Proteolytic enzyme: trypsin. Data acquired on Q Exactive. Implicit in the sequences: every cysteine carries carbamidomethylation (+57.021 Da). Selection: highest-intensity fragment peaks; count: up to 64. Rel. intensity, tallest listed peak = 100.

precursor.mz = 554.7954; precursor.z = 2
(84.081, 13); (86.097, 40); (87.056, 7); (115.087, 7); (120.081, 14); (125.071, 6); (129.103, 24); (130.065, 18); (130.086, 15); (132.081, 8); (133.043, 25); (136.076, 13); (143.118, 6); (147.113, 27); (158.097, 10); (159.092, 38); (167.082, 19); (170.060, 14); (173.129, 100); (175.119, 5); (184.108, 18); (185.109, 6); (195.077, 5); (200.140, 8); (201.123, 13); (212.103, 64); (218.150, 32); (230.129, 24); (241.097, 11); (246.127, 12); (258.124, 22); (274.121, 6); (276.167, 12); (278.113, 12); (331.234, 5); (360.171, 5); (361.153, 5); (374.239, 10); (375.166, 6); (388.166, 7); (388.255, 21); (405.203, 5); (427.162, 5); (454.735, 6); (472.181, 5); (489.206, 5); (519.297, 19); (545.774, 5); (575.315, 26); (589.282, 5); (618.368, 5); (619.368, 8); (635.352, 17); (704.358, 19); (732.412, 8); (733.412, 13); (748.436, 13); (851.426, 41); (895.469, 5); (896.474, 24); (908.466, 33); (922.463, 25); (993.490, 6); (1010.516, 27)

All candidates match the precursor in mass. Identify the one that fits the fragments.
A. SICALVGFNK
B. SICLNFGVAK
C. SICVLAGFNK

B

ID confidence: firm, 99%
Matched peaks: 84.081 K-NH3 immonium, 86.097 L/I immonium, 87.056 N immonium, 120.081 F immonium, 129.103 y1-H2O, 130.086 y1-NH3, 133.043 C(cam) immonium, 147.113 y1, 173.129 a2, 200.140 y2-H2O, 201.123 b2, 218.150 y2, 361.153 b3, 374.239 y4, 388.166 internal CLN, 454.735 y8++, 635.352 y6, 748.436 y7, 908.466 y8